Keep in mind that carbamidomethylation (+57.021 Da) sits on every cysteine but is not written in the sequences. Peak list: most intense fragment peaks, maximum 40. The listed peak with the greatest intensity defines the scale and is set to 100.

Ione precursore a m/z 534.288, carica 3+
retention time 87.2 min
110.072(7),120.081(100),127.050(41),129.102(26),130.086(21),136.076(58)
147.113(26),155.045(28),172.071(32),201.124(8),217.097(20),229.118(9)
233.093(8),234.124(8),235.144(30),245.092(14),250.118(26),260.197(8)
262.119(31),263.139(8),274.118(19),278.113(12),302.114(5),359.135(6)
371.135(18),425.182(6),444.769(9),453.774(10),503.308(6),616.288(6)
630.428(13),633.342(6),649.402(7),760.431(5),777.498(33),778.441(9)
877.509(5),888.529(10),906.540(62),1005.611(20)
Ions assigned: [(147.113, "y1 +K"), (260.197, "y2 +L"), (630.428, "y5 +TRI"), (777.498, "y6 +F"), (906.540, "y7 +E"), (453.774, "y7²⁺"), (1005.611, "y8 +V"), (503.308, "y8²⁺"), (172.071, "b2 +GN"), (129.102, "y1-H2O"), (130.086, "y1-NH3"), (888.529, "y7-H2O"), (444.769, "y7-H2O²⁺"), (633.342, "y10-NH3²⁺"), (155.045, "b2-NH3"), (302.114, "b3-NH3"), (201.124, "VE-CO internal"), (229.118, "VE internal"), (234.124, "NF-CO internal"), (235.144, "YV-CO internal"), (250.118, "NY-CO internal"), (262.119, "NF internal"), (263.139, "YV internal"), (278.113, "NY internal"), (425.182, "FNY internal"), (120.081, "F immonium"), (136.076, "Y immonium")]
Possible identities:
#1 GNFNYVEFTRILK (prob. 99%)
Mods: none
Share of listed intensity explained: 79%
Bond coverage: 7 of 12
Protein: Myosin regulatory light polypeptide 9 (Myl9, Q9CQ19)
Residues: 152-164
Species: Mus musculus
Precursor neutral mass: 1599.842 Da
Order not fixed by the main ion series: G1-N2, F3-Y5, T9-I11

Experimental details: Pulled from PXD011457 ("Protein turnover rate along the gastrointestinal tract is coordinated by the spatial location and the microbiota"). Organism(s): Mus musculus. Experimental condition: fraction: SAX fraction pH 3. Proteins were subjected to digestion with trypsin. Acquired with HCD fragmentation.